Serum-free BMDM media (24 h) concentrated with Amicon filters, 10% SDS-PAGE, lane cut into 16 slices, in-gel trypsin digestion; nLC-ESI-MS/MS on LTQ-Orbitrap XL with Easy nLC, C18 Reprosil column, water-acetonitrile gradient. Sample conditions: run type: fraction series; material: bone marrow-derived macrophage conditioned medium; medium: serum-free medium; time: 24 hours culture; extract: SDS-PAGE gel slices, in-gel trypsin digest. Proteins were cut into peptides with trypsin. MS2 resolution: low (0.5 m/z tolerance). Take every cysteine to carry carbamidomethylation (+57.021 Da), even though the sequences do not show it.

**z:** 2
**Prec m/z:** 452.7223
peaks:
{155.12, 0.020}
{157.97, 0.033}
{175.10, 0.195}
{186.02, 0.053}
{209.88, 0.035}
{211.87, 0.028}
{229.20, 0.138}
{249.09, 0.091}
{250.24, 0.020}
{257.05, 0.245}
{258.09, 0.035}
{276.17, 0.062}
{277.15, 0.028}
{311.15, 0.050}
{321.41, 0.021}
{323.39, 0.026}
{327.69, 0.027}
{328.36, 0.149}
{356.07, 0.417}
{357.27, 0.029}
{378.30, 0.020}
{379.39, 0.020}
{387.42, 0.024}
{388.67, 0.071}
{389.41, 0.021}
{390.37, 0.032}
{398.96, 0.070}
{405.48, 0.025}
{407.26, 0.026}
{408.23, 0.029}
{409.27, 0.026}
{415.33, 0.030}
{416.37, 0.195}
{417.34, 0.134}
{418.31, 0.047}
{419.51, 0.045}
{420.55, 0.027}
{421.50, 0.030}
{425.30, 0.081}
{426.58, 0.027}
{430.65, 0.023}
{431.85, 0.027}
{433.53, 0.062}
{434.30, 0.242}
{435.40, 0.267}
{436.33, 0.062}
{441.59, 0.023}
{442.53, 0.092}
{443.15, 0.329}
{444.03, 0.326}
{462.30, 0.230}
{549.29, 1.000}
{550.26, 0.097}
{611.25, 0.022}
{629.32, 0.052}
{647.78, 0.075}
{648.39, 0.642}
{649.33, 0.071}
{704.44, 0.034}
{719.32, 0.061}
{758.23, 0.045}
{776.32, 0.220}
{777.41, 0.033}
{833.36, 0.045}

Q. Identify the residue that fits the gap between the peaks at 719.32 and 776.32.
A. Subtraction gives 57.00, which matches the residue mass of glycine (G) (57.02).

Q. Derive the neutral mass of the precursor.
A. Computed: 903.430 Da. Method: (m/z − 1.00728) × 2.

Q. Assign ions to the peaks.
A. 276.17 [y2+], 462.30 [y4+], 549.29 [y5+], 648.39 [y6+], 719.32 [y7+], 776.32 [y8+], 833.36 [y9+], 186.02 [b3+], 257.05 [b4+], 356.07 [b5+], 443.15 [b6+], 629.32 [b8+], 425.30 [b6-H2O+], 611.25 [b8-H2O+], 229.20 [a4+], 357.27 [b5+ isotope], 550.26 [y5+ isotope], 649.33 [y6+ isotope], 777.41 [y8+ isotope]

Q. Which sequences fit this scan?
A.
1. AGGAVSGEEK, high

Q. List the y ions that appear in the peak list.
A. y2, y4, y5, y6, y7, y8 and y9.

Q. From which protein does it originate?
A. Acylamino-acid-releasing enzyme (Apeh, Q8R146), residues 109 to 118.

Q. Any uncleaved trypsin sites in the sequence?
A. Zero missed sites.